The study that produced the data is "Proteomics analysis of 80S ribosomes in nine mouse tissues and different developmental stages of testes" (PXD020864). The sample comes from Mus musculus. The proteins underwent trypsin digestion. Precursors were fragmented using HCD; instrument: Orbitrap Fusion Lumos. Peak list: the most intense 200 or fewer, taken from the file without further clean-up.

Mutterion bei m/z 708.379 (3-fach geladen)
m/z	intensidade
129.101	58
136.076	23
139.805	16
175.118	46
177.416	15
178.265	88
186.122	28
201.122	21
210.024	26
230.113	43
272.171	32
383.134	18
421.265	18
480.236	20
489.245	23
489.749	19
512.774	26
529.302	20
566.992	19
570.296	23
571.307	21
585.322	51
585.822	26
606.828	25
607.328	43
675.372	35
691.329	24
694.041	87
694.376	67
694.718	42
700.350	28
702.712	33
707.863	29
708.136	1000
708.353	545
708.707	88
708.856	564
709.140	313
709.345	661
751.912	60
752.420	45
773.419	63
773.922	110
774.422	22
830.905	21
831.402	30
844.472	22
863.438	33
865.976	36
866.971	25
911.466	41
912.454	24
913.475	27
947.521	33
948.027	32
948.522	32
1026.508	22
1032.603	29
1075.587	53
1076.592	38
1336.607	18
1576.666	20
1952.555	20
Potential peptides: {"GATYGKPVHHGVNQLK[Carbamyl]FAR": 0.25, "anything else": 0.75}
Measured neutral mass: 2122.115 Da
Assigned peaks: 773.922 = y13++ isotope | 773.419 = y13++ | 1075.587 = y9 | 175.118 = y1 | 230.113 = b3 | 911.466 = b9 | 1076.592 = y9 isotope | 865.976 = y15++ | 675.372 = y11++ | 947.521 = y16++ | 702.712 = prec-NH3+++ | 948.027 = y16++ isotope | 948.522 = y16++ 2nd isotope | 606.828 = y10++ | 136.076 = imm(Y) | 774.422 = y13++ 2nd isotope